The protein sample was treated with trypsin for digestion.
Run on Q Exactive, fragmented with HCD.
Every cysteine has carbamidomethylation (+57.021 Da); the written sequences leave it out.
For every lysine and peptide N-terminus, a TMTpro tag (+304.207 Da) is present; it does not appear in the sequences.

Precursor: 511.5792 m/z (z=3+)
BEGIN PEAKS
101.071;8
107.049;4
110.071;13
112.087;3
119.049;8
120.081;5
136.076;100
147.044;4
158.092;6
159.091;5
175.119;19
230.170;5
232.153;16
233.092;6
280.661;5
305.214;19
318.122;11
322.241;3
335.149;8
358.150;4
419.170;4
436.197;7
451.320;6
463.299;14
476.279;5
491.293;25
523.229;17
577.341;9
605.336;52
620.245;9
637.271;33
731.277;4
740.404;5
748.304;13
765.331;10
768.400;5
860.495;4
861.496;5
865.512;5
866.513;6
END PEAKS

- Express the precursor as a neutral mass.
  Result 1531.716 Da; calc: (m/z − 1.00728) × 3.

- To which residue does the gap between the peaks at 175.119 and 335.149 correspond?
  The gap equals 160.030 and corresponds to cysteine (C) with carbamidomethylation, which has a residue mass of 160.031.

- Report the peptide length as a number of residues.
  Residue count: 9.

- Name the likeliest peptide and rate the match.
  1) WNYQNSTCR [confident, 99%]

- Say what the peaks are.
  175.12: y1 | 335.15: y2 | 436.20: y3 | 523.23: y4 | 637.27: y5 | 765.33: y6 | 491.29: b1 | 605.34: b2 | 768.40: b3 | 158.09: y1-17 | 318.12: y2-17 | 419.17: y3-17 | 620.25: y5-17 | 748.30: y6-17 | 463.30: a1 | 577.34: a2 | 740.40: a3 | 101.07: imm(Q) | 112.09: imm(R-17) | 136.08: imm(Y) | 159.09: imm(W) | 305.21: tag ion

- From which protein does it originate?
  Lysyl endopeptidase (Q7M135, Lysobacter enzymogenes), residues 73 to 81 (other genes whose proteins hold it: 1).

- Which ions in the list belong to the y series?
  y1, y2, y3, y4, y5 and y6.

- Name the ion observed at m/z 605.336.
  The ion b2 gives the peak at m/z 605.336; it corresponds to the first 2 residues (WN), charge 1+.

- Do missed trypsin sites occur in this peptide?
  No.